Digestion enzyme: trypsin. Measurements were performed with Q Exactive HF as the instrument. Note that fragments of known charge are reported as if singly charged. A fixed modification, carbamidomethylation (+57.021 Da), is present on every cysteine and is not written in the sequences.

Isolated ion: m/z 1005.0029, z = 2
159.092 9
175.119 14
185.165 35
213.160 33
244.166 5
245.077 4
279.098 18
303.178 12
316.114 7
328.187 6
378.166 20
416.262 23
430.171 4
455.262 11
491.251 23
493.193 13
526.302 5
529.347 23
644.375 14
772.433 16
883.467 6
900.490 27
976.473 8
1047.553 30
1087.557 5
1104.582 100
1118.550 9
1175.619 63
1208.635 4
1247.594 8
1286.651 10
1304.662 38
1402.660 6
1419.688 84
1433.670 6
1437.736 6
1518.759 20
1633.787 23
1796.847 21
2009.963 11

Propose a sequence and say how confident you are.
LVYDVDEAGFQQDILQR
Assignment confidence: very high, 99%

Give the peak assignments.
175.119 = y1; 185.165 = a2; 213.160 = b2; 245.077 = int. DE; 279.098 = int. YD; 303.178 = y2; 316.114 = int. DEA; 378.166 = int. VYD; 416.262 = y3; 491.251 = b4; 493.193 = int. YDVD; 529.347 = y4; 644.375 = y5; 772.433 = y6; 883.467 = y7-NH3; 900.490 = y7; 1047.553 = y8; 1087.557 = y9-NH3; 1104.582 = y9; 1175.619 = y10; 1286.651 = y11-H2O; 1304.662 = y11; 1402.660 = y12-NH3; 1419.688 = y12; 1518.759 = y13; 1633.787 = y14; 1796.847 = y15

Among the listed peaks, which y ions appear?
y1, y2, y3, y4, y5, y6, y7, y8, y9, y10, y11, y12, y13, y14 and y15.

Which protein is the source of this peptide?
Thioredoxin (trxA1, A0ABY3YXZ8), residues 46 to 62.

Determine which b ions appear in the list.
b2 and b4.

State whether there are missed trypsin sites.
Missed cleavages: none.